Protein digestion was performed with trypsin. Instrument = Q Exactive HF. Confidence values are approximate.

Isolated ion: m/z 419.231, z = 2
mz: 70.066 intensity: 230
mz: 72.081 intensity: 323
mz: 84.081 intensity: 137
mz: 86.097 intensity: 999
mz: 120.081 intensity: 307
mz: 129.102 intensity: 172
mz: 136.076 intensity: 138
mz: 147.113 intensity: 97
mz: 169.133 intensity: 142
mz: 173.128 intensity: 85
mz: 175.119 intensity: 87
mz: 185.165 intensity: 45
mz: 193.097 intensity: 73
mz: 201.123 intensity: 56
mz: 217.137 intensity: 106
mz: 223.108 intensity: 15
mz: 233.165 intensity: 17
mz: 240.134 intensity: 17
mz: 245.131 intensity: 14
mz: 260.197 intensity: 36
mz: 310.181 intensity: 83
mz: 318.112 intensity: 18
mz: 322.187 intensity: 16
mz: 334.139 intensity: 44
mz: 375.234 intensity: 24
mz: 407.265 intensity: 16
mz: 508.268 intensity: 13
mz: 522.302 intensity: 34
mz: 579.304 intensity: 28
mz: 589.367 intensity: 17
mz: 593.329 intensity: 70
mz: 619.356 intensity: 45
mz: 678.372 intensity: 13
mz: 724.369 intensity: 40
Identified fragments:
84.081: immonium K-NH3
86.097: immonium L/I
120.081: immonium F
129.102: y1-H2O
147.113: y1
217.137: a2
245.131: b2
318.112: int(MAD)
407.265: y3
593.329: y5
724.369: y6
Likeliest peptide: IMADIFK
Estimated confidence: 0.85
Competing matches: LMEGLFK, 0.10
Modifications: none | Molecular formula: C39H64N8O10S | Calculated mass: 836.4466 Da | Explained intensity: 56% | Bonds covered: 4 of 6 | Neutral mass: 836.447 Da